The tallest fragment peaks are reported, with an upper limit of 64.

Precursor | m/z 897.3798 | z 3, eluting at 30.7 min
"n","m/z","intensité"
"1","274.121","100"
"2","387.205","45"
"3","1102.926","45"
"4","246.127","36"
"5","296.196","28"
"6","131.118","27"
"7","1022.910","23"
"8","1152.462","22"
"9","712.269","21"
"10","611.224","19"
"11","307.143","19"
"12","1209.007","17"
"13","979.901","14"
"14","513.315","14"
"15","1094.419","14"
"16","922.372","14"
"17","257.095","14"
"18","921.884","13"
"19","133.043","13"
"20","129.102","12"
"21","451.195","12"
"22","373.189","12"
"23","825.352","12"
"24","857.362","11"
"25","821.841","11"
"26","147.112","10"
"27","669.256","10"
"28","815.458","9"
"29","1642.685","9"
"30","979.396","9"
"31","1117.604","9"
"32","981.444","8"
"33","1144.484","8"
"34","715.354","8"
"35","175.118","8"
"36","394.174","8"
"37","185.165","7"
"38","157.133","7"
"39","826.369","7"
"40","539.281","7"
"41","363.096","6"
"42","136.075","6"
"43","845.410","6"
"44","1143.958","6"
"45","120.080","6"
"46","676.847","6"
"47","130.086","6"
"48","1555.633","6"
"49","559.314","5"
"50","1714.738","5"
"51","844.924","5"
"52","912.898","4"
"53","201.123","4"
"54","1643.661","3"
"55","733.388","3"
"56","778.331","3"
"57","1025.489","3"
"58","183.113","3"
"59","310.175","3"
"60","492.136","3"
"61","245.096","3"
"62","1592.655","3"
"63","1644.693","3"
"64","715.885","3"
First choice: LC(cam)LVC(cam)SDEASGC(cam)H(cam)YGVLTC(cam)GSC(cam)K (0.70)
Measured neutral mass: 2689.118 Da
Identified fragments: y1 147.112 | y2 307.143 | y3 394.174 | y4 451.195 | y5 611.224 | y6 712.269 | y7 825.352 | y9 981.444 | y13 1555.633 | y13 2+ 778.331 | y14 1642.685 | y14 2+ 821.841 | y15 2+ 857.362 | y16 2+ 921.884 | y17 2+ 979.396 | y18 2+ 1022.910 | y19 2+ 1102.926 | y20 2+ 1152.462 | y21 2+ 1209.007 | b2 274.121 | b3 387.205 | y1-H2O 129.102 | y1-NH3 130.086 | y19-NH3 2+ 1094.419 | y20-NH3 2+ 1143.958 | a2 246.127 | internal C(cam)SD 363.096 | internal C(cam)LV 373.189 | internal C(cam)SDE 492.136 | Imm-C(cam) 133.043 | Imm-Y 136.075 | y17 2+ 13C 979.901

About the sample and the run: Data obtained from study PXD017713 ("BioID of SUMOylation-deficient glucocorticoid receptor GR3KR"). The specimen is from Homo sapiens. Recorded for this sample: strain: Flp-In 293 T-REx; material: cells; genotype: BirA*-GR3KR SUMOylation-deficient glucocorticoid receptor (K277,293,703R), tetracycline-inducible; treatment: vehicle (ethanol); time: 6 h; extract: Strep-Tactin biotin pull-down. Digestion of the proteins employed trypsin. The mass spectrometer used was LTQ Orbitrap Elite, with HCD as the fragmentation method.